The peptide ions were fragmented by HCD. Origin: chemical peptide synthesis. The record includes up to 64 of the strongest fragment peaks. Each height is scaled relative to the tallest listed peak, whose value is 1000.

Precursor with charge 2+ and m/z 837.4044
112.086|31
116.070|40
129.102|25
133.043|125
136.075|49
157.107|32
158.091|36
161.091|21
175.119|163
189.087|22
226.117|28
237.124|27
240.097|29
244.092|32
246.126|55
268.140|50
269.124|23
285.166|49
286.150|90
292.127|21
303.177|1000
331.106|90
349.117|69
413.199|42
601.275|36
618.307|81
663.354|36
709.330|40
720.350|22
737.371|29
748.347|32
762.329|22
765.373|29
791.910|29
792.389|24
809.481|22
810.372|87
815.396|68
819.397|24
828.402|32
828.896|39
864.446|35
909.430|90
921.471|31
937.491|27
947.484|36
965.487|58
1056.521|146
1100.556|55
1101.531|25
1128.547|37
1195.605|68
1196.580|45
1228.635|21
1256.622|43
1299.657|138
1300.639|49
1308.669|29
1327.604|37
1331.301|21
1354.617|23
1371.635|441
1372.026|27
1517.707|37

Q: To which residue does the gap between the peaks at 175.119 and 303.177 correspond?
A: Gap: 128.058 | Match: glutamine (Q) | Residue mass: 128.059

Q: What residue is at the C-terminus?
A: Arginine, i.e. R.

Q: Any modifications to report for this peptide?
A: Yes. The peptide carries the following: carbamidomethylation on C3.

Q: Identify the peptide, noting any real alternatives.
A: STC[Carbamidomethyl]IRFVTYQDQR
Confidence: 99%

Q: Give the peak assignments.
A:
m/z 112.09: immonium R-NH3
m/z 133.04: immonium C(cam)
m/z 136.08: immonium Y
m/z 157.11: y1-H2O
m/z 158.09: y1-NH3
m/z 161.09: a2
m/z 175.12: y1
m/z 189.09: b2
m/z 244.09: internal-QD
m/z 285.17: y2-H2O
m/z 286.15: y2-NH3
m/z 292.13: internal-YQ
m/z 303.18: y2
m/z 331.11: b3-H2O
m/z 349.12: b3
m/z 601.28: b5-NH3
m/z 618.31: b5
m/z 663.35: y10 2+
m/z 709.33: y5
m/z 748.35: b6-NH3
m/z 765.37: b6
m/z 810.37: y6
m/z 828.40: parent-H2O 2+
m/z 828.90: parent-NH3 2+
m/z 864.45: b7
m/z 909.43: y7
m/z 937.49: a8
m/z 947.48: b8-H2O
m/z 965.49: b8
m/z 1056.52: y8
m/z 1100.56: a9
m/z 1128.55: b9
m/z 1195.61: y9-NH3
m/z 1256.62: b10
m/z 1308.67: y10-NH3
m/z 1354.62: b11-NH3
m/z 1371.64: b11

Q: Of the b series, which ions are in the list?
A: b2, b3, b5, b6, b7, b8, b9, b10 and b11.

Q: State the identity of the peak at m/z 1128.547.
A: The identity of the m/z 1128.547 peak is b9: the first 9 residues (STCIRFVTY), charge 1+.

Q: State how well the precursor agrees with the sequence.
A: m/z calculated: 837.4068. Resulting error: -2.9 ppm.